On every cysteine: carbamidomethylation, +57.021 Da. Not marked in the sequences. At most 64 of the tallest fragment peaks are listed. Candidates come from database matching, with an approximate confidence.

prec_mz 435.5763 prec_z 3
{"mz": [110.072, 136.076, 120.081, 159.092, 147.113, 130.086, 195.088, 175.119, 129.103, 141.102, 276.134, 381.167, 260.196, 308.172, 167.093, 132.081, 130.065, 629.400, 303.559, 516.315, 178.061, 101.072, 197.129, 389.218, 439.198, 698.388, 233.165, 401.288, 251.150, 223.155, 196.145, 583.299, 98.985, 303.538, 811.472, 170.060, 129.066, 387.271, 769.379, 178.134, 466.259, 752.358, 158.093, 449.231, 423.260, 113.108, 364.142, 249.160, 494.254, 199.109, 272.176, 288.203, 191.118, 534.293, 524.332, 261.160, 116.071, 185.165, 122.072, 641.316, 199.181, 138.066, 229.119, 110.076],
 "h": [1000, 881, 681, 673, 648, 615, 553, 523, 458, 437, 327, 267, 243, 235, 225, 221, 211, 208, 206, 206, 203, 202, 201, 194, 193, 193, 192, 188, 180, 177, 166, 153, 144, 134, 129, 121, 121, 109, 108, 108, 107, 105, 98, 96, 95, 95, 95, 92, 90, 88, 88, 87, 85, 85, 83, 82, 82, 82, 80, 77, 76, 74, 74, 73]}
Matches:
1. IWGHLFQYIK 0.98
PTMs: none
Calculated monoisotopic mass: 1303.7077 Da
Precursor mass error: -0.5 ppm
Intensity explained: 50%
Cleavages seen: 5 of 9
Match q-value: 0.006
Observed mass: 1303.707 Da
Residues the ladder does not order: I1-H4, F6-Q7
Ion assignments: 110.072 immonium H | 136.076 immonium Y | 120.081 immonium F | 159.092 immonium W | 147.113 y1 | 130.086 y1-NH3 | 129.103 y1-H2O | 381.167 int(WGH) | 260.196 y2 | 308.172 int(GHL) | 101.072 immonium Q | 389.218 int(LFQ) | 439.198 int(FQY) | 698.388 y5 | 811.472 y6 | 466.259 y7-NH3++ | 423.260 y3 | 494.254 b4 | 272.176 a2 | 534.293 y4-NH3

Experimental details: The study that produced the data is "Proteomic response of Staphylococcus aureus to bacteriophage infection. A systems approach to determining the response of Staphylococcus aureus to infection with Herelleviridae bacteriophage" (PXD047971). The biological material was derived from Staphylococcus aureus. Sample details: strain: SA191REV (sequence type 239); material: cells; medium: LB. Enzyme used for proteolysis: trypsin. The experiment used Q Exactive HF as its mass spectrometer.